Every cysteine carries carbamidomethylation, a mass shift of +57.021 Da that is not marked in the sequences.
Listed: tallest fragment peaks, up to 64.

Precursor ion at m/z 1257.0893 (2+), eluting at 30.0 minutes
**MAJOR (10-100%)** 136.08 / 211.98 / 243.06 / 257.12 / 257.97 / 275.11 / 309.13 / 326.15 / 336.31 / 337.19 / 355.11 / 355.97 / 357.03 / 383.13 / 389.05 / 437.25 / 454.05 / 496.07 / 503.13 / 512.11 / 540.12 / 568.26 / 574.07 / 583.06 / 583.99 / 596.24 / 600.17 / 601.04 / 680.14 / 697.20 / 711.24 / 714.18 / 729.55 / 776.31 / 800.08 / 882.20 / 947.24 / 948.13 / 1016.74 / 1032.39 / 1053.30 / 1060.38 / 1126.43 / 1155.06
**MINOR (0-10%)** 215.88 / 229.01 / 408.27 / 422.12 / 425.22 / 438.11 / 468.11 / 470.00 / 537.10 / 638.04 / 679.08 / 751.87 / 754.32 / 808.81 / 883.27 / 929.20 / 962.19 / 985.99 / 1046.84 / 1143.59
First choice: EAMAHPYFLPIVNGQMNPNNQQ (confidence 90%)
PTMs: none
Chemical formula: C110H165N31O33S2
Precursor mass error: +0.5 ppm
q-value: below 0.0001
Observed mass: 2512.164 Da
Order not fixed by the main ion series: E1-H5, P6-F8, P10-M16
Peak assignments:
- 600.17: y5
- 583.06: y5-17
- 601.04: y5 iso1
- 1060.38: b9
- 540.12: b5
- 714.18: y6
- 257.97: y2-17
- 583.99: y5-17 iso1
- 257.12: y2-18
- 947.24: b8
- 512.11: a5
- 503.13: y4
- 697.20: y6-17
- 1032.39: a9
- 1126.43: y10-18
- 389.05: y3
- 948.13: b8 iso1
- 275.11: y2
- 136.08: immonium Y

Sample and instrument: Organisms in this study: Drosophila melanogaster and Homo sapiens. Sample details: strain: S2. enzyme=trypsin. Analysis was carried out on Orbitrap Fusion. Fragments were measured at unit resolution, so match them within 0.5 m/z.